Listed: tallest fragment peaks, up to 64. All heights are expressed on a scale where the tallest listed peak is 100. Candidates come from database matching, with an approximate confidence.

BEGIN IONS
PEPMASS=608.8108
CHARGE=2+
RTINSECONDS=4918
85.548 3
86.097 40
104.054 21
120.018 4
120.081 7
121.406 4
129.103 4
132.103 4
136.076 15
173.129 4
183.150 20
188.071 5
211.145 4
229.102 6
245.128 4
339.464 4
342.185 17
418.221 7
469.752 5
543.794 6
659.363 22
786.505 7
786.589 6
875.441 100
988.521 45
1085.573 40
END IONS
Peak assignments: 875.441 -> y7; 988.521 -> y8; 1085.573 -> y9; 86.097 -> immonium L/I; 659.363 -> y5; 104.054 -> immonium M; 183.150 -> int. PI-28; 342.185 -> b3; 418.221 -> y3; 229.102 -> b2; 211.145 -> int. PI
Call: MPISELQGRW [0.99]
Modified residues: none | Formula: C54H85N15O15S | Precursor error: +0.0 ppm | Share of listed intensity explained: 80% | Backbone bonds with an ion: 5 of 9 | Protein's organism: Homo sapiens | Measured neutral mass: 1215.607 Da

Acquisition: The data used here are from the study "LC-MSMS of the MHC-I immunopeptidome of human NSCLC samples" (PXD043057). Sample: Homo sapiens. Conditions of this sample: material: lung tumor tissue; clinical group: non-small cell lung carcinoma; extract: MHC class I immunoprecipitation (W6/32), eluted peptides. Digestion protocol: none (no protease). Recorded on orbitrap.